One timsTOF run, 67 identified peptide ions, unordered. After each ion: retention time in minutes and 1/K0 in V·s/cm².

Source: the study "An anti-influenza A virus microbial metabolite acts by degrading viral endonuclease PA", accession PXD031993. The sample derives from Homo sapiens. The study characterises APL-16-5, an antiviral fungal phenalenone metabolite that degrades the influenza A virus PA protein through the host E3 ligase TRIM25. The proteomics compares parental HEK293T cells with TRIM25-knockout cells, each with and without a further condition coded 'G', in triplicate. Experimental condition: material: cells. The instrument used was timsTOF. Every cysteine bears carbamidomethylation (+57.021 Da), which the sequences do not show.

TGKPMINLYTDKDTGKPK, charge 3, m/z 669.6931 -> 1/K0 0.967, RT 20.4 min
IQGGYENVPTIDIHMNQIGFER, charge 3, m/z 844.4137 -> 1/K0 0.975, RT 66.9 min
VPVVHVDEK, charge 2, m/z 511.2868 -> 1/K0 0.855, RT 16.5 min
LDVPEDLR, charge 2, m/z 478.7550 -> 1/K0 0.844, RT 37.7 min
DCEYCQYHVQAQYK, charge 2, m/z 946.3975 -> 1/K0 1.132, RT 25.4 min
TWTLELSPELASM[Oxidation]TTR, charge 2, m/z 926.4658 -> 1/K0 1.134, RT 70.4 min
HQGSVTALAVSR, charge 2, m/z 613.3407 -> 1/K0 0.944, RT 17.9 min
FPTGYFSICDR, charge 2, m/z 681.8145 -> 1/K0 0.985, RT 58.3 min
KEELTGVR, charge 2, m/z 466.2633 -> 1/K0 0.818, RT 8.9 min
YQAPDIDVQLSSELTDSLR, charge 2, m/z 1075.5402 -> 1/K0 1.225, RT 76.8 min
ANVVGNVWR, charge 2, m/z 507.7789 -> 1/K0 0.835, RT 35.8 min
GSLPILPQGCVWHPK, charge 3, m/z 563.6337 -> 1/K0 0.825, RT 57.0 min
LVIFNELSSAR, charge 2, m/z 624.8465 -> 1/K0 0.932, RT 60.9 min
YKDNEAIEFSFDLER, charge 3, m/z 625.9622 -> 1/K0 0.830, RT 61.1 min
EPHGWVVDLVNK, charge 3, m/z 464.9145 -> 1/K0 0.795, RT 50.5 min
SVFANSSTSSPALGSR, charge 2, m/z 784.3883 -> 1/K0 1.022, RT 31.9 min
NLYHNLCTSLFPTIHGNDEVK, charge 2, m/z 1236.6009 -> 1/K0 1.327, RT 58.1 min
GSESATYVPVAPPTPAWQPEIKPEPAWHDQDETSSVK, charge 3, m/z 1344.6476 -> 1/K0 1.184, RT 62.9 min
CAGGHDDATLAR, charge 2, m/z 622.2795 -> 1/K0 0.940, RT 7.8 min
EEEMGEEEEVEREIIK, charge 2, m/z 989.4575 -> 1/K0 1.223, RT 46.0 min
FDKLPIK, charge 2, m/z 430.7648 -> 1/K0 0.821, RT 26.1 min
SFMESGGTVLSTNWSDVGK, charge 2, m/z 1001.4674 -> 1/K0 1.190, RT 65.8 min
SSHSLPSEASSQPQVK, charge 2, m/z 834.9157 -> 1/K0 1.071, RT 13.7 min
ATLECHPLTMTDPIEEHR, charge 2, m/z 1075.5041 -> 1/K0 1.224, RT 39.4 min
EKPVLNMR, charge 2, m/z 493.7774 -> 1/K0 0.867, RT 15.5 min
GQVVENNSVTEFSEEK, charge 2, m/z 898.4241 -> 1/K0 1.098, RT 32.0 min
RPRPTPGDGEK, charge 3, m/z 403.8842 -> 1/K0 0.783, RT 6.5 min
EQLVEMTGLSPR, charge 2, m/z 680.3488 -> 1/K0 0.980, RT 48.8 min
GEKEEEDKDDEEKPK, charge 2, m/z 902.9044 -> 1/K0 1.061, RT 6.3 min
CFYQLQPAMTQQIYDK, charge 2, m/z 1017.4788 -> 1/K0 1.189, RT 60.2 min
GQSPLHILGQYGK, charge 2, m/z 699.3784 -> 1/K0 1.004, RT 42.7 min
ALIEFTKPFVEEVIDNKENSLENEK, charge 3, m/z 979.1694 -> 1/K0 1.067, RT 74.8 min
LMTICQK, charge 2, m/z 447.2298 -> 1/K0 0.793, RT 20.7 min
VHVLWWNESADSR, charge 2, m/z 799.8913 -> 1/K0 1.055, RT 53.5 min
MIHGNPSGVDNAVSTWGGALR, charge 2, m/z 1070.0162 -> 1/K0 1.207, RT 51.1 min
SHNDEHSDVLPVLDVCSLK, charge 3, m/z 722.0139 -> 1/K0 0.900, RT 56.5 min
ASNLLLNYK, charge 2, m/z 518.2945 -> 1/K0 0.874, RT 40.9 min
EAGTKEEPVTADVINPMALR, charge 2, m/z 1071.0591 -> 1/K0 1.216, RT 55.8 min
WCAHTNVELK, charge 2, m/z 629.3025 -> 1/K0 0.972, RT 22.8 min
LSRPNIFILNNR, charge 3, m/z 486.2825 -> 1/K0 0.776, RT 50.6 min
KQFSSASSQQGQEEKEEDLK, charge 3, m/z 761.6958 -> 1/K0 0.930, RT 8.9 min
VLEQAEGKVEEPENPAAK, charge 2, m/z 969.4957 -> 1/K0 1.164, RT 22.5 min
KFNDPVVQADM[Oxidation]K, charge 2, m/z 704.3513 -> 1/K0 1.000, RT 25.2 min
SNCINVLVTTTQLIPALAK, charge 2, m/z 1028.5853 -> 1/K0 1.219, RT 85.1 min
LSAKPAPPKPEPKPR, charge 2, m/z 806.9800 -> 1/K0 1.067, RT 7.8 min
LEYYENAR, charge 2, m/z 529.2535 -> 1/K0 0.882, RT 19.2 min
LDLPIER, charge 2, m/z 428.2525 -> 1/K0 0.782, RT 43.9 min
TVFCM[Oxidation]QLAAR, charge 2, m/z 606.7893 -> 1/K0 0.927, RT 32.5 min
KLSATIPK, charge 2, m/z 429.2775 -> 1/K0 0.801, RT 14.6 min
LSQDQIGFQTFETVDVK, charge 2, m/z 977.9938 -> 1/K0 1.161, RT 65.6 min
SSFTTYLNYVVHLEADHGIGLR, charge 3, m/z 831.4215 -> 1/K0 1.070, RT 82.1 min
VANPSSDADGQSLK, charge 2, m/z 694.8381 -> 1/K0 0.969, RT 12.6 min
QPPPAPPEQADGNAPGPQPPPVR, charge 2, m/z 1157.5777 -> 1/K0 1.252, RT 32.4 min
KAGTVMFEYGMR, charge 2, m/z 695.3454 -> 1/K0 0.990, RT 38.2 min
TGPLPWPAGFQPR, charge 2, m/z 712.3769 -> 1/K0 0.988, RT 67.9 min
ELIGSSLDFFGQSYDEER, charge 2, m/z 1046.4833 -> 1/K0 1.201, RT 78.2 min
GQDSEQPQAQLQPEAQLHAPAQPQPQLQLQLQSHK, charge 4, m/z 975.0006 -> 1/K0 0.977, RT 50.4 min
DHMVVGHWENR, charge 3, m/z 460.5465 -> 1/K0 0.770, RT 20.0 min
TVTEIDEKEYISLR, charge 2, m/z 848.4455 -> 1/K0 1.116, RT 42.9 min
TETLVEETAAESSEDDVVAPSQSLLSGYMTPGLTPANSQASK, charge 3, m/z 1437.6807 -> 1/K0 1.217, RT 79.8 min
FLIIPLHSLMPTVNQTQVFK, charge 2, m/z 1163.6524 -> 1/K0 1.341, RT 83.3 min
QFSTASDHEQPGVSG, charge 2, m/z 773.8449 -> 1/K0 0.999, RT 17.3 min
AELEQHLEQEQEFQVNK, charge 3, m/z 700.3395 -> 1/K0 0.924, RT 35.4 min
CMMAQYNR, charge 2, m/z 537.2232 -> 1/K0 0.870, RT 16.5 min
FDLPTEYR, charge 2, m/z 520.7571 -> 1/K0 0.882, RT 45.9 min
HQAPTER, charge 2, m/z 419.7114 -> 1/K0 0.797, RT 3.6 min
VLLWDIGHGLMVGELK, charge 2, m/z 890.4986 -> 1/K0 1.172, RT 82.5 min